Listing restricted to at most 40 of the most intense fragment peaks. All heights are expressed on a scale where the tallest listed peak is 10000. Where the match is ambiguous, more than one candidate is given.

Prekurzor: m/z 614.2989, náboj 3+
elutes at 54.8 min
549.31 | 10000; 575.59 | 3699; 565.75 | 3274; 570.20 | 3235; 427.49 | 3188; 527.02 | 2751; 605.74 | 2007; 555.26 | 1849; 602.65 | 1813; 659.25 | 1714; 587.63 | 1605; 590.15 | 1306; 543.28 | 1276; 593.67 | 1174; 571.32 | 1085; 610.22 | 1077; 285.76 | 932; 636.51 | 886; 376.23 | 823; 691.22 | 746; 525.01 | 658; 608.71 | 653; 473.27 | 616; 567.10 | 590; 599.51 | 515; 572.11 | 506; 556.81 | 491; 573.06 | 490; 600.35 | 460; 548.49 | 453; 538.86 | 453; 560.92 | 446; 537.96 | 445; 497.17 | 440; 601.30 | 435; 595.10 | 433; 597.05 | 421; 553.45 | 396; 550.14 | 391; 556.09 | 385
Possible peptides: {"[TMT6plex]-GAS[Phospho]PS[Phospho]PTFHPPK[TMT6plex]": 0.90}
Formula: C72[13C]8H125N17[15N]2O26P2
Error: +1.2 ppm
Share of listed intensity explained: 31%
Bonds covered: 6 of 11
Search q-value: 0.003
Protein match: Perilipin-5 (Plin5, Q8BVZ1)
Location: 262-273
Organism: Mus musculus
Observed mass: 1839.875 Da
What each peak is:
549.31 | 10000 = unknown; 575.59 | 3699 = unknown; 565.75 | 3274 = unknown; 570.20 | 3235 = y3; 427.49 | 3188 = unknown; 527.02 | 2751 = y7++; 605.74 | 2007 = unknown; 555.26 | 1849 = unknown; 602.65 | 1813 = unknown; 659.25 | 1714 = y9++; 587.63 | 1605 = b9-H3PO4++; 590.15 | 1306 = unknown; 543.28 | 1276 = unknown; 593.67 | 1174 = unknown; 571.32 | 1085 = y3 isotope; 610.22 | 1077 = y8++; 285.76 | 932 = y3++; 636.51 | 886 = b9++; 376.23 | 823 = y1; 691.22 | 746 = b5-H3PO4; 525.01 | 658 = b3; 608.71 | 653 = unknown; 473.27 | 616 = y2; 567.10 | 590 = unknown; 599.51 | 515 = unknown; 572.11 | 506 = unknown; 556.81 | 491 = unknown; 573.06 | 490 = unknown; 600.35 | 460 = unknown; 548.49 | 453 = unknown; 538.86 | 453 = unknown; 560.92 | 446 = unknown; 537.96 | 445 = unknown; 497.17 | 440 = a3; 601.30 | 435 = unknown; 595.10 | 433 = unknown; 597.05 | 421 = unknown; 553.45 | 396 = unknown; 550.14 | 391 = unknown; 556.09 | 385 = unknown

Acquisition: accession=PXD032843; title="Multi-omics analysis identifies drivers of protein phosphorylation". Species sampled: Mus musculus. The sample: strain: Collaborative Cross strains (mixed in multiplex); material: liver; treatment: fasted 6 hours; extract: Fe-NTA phosphopeptide enrichment; multiplexed samples: male and female mice of 58 Collaborative Cross strains plus pooled reference. Peptides were produced with trypsin as the protease. Tandem mass spectra were obtained by CID. Low-resolution MS/MS; allow 0.5 m/z on fragment masses.